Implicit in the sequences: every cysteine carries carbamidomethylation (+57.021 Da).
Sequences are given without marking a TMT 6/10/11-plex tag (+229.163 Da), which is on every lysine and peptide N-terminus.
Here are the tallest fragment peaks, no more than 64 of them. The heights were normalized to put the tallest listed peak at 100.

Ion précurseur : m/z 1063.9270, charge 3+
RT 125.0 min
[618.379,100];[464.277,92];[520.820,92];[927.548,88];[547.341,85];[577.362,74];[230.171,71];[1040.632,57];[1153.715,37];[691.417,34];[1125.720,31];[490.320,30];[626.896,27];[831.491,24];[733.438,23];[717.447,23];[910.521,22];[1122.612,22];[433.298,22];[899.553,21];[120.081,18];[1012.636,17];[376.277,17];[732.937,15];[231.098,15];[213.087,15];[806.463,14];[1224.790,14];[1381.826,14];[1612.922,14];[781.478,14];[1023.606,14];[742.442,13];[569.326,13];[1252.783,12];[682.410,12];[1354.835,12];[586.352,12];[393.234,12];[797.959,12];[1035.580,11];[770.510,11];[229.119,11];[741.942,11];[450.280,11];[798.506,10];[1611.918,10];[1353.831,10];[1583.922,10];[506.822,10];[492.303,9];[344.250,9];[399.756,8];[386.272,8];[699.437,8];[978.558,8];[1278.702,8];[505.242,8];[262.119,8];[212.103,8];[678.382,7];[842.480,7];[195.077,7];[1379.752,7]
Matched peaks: 120.081 -> immonium F, 213.087 -> internal-ET-H2O, 229.119 -> internal-VE, 230.171 -> whole tag, 231.098 -> internal-ET, 262.119 -> internal-FN, 376.277 -> y1, 386.272 -> b1, 399.756 -> b5++, 433.298 -> y2, 464.277 -> b6++, 490.320 -> y3, 520.820 -> b7++, 547.341 -> y4, 569.326 -> b3-NH3, 577.362 -> b8++, 586.352 -> b3, 618.379 -> y5, 626.896 -> b9++, 682.410 -> b4-NH3, 691.417 -> b10++, 699.437 -> b4, 717.447 -> y6, 732.937 -> b11-H2O++, 733.438 -> b11-H2O++ isotope, 741.942 -> b11++, 742.442 -> b11++ isotope, 770.510 -> a5, 781.478 -> b5-NH3, 798.506 -> b5, 806.463 -> b12++, 831.491 -> y7, 899.553 -> a6, 910.521 -> b6-NH3, 927.548 -> b6, 978.558 -> y8, 1012.636 -> a7, 1023.606 -> b7-NH3, 1035.580 -> y9, 1040.632 -> b7, 1122.612 -> y10, 1125.720 -> a8, 1153.715 -> b8, 1224.790 -> a9, 1252.783 -> b9, 1278.702 -> y12, 1353.831 -> a10, 1354.835 -> a10 isotope, 1379.752 -> y13, 1381.826 -> b10, 1583.922 -> a12, 1611.918 -> b12, 1612.922 -> b12 isotope
Putative IDs: {"RAELVEIIVETEAQTGVSGFNVAGGGK": 0.99}
Calculated monoisotopic mass: 3188.7447 Da; Mass error: +4.5 ppm; Matched intensity: 93%; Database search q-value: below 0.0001; Source protein: Periaxin (Prx, O55103); Residues: 13-39; Order not fixed by the main ion series: A2-E3, A13-Q14, G16-V17

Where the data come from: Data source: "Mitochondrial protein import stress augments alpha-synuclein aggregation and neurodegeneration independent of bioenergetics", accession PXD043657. Species: Mus musculus. Conditions of this sample: material: spinal cord, Triton X-100 insoluble fraction; extract: 0.5% Triton X-100 insoluble fraction. Protein digestion was performed with trypsin. The spectra were recorded on Orbitrap Fusion Lumos.